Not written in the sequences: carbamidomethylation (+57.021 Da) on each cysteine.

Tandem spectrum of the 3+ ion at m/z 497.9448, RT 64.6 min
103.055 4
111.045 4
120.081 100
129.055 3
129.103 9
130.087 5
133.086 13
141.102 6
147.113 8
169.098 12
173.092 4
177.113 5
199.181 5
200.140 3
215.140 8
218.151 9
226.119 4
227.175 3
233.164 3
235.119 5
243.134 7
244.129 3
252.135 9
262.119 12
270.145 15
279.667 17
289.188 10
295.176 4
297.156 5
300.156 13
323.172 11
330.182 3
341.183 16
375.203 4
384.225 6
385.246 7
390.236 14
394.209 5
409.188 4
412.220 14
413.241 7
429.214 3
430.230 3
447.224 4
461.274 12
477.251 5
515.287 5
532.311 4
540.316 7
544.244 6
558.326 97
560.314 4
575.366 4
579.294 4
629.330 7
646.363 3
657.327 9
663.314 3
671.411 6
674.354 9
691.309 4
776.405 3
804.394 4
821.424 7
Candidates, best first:
1. LEGLFNFLPATAAK [very strong]
Explained intensity: 79%; Order taken from the database: L1-E2
Identified fragments: F immonium at 120.08, y1-H2O at 129.10, y1-NH3 at 130.09, int(PA-CO) at 141.10, y1 at 147.11, int(PA) at 169.10, int(AT) at 173.09, y2-H2O at 200.14, a2 at 215.14, y2 at 218.15, int(ATA-H2O) at 226.12, b2 at 243.13, int(ATA) at 244.13, int(PAT-H2O) at 252.14, int(FN) at 262.12, int(PAT) at 270.15, y6++ at 279.67, y3 at 289.19, b3 at 300.16, int(PATA) at 341.18, int(LFN) at 375.20, a4 at 385.25, y4 at 390.24, int(FNF) at 409.19, int(PATAA) at 412.22, b4 at 413.24, int(EGLF) at 447.22, y5 at 461.27, a5 at 532.31, y6-H2O at 540.32, y6 at 558.33, b5 at 560.31, b6-NH3 at 657.33, y7 at 671.41, b6 at 674.35, b7-NH3 at 804.39, b7 at 821.42

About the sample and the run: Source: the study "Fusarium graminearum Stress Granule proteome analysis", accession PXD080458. Origin (species): Fusarium graminearum. Sample conditions: extract: stress granule-enriched fraction. The sample was digested using trypsin. The data come from Q Exactive.